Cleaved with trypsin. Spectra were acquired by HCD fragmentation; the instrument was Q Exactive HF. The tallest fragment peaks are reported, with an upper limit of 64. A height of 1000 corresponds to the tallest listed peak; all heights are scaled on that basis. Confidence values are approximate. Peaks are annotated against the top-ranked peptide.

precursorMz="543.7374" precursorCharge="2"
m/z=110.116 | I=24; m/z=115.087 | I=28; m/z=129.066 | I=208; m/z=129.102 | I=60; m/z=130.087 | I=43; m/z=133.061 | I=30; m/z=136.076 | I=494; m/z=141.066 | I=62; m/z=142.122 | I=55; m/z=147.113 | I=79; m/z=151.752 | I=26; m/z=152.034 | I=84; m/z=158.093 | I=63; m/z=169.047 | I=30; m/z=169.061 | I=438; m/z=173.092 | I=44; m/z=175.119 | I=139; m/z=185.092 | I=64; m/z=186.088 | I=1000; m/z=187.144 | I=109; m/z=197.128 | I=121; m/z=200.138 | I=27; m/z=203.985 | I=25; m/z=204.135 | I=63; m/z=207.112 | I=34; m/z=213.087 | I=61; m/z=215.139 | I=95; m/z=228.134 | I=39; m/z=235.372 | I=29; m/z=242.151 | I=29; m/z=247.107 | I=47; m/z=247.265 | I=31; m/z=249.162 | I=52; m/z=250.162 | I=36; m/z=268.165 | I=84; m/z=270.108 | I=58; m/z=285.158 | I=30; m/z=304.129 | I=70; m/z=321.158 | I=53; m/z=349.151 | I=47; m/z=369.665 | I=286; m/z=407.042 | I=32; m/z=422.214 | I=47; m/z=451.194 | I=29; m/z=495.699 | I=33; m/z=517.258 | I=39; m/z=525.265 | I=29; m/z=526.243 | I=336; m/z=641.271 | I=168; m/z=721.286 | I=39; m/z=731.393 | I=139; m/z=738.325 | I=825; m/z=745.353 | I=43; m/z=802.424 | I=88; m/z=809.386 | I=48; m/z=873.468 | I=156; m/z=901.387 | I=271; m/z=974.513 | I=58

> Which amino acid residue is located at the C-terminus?
The residue is arginine (R).

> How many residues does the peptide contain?
The peptide has 9 residues.

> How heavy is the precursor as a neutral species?
1085.460 Da, calculated as (m/z − 1.00728) × 2.

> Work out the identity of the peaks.
y1: 175.119
y4: 526.243
y5: 641.271
y6: 738.325
y6^2: 369.665
y7: 901.387
y7^2: 451.194
b2: 186.088
b3: 349.151
b2-NH3: 169.061
a2: 158.093
a3: 321.158
internal PD-CO: 185.092
internal PD: 213.087
internal PDG: 270.108
Y immonium: 136.076

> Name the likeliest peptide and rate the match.
GQYPDGMYR - 0.99

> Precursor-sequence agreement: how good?
Taking 543.7373 as the calculated m/z, the error equals +0.2 ppm.

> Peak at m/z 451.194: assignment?
m/z 451.194: y7^2, the last 7 residues (YPDGMYR), charge 2+.